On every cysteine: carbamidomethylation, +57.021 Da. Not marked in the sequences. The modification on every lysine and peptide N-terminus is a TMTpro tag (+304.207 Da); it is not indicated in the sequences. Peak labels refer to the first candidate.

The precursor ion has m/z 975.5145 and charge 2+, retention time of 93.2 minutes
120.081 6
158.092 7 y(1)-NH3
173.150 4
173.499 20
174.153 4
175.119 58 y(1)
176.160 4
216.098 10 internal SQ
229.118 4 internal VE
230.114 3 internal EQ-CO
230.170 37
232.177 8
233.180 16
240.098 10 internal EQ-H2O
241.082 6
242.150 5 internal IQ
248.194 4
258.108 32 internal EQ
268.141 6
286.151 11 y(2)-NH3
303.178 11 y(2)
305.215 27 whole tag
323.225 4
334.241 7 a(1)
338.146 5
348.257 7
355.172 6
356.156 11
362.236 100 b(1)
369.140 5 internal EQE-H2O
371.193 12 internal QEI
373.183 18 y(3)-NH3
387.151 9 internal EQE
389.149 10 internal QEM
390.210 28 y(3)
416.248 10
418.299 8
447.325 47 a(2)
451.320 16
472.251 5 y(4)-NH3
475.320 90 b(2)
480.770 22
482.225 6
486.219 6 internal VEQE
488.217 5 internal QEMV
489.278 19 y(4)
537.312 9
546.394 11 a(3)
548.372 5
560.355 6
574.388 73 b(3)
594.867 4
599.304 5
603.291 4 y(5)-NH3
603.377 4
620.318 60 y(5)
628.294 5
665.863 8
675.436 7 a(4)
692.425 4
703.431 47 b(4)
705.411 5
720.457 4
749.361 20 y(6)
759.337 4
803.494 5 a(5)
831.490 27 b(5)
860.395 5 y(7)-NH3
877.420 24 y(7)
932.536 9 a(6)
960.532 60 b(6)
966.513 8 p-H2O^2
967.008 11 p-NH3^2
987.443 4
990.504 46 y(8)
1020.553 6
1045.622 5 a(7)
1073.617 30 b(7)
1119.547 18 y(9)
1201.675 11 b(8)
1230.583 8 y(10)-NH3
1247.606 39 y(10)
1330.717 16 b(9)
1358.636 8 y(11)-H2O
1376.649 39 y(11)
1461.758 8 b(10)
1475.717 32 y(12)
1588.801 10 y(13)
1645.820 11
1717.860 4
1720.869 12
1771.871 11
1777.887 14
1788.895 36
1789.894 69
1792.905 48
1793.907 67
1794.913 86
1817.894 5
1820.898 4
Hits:
* GIVEQEIQEMVSQR, probability 0.99
Molecular formula: C76[13C]7H141N21[15N]2O28S; Precursor mass error: -3.5 ppm; Intensity explained: 64%; Cleavages seen: 13 of 13; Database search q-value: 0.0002; Taxon: Rattus norvegicus; Observed mass: 1949.014 Da; Order taken from the database: none

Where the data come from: Source species: Rattus norvegicus. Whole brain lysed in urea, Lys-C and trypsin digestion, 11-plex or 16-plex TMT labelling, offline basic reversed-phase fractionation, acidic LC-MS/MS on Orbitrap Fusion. Proteolysis was carried out with trypsin. Instrument = Orbitrap Fusion; fragmentation = HCD.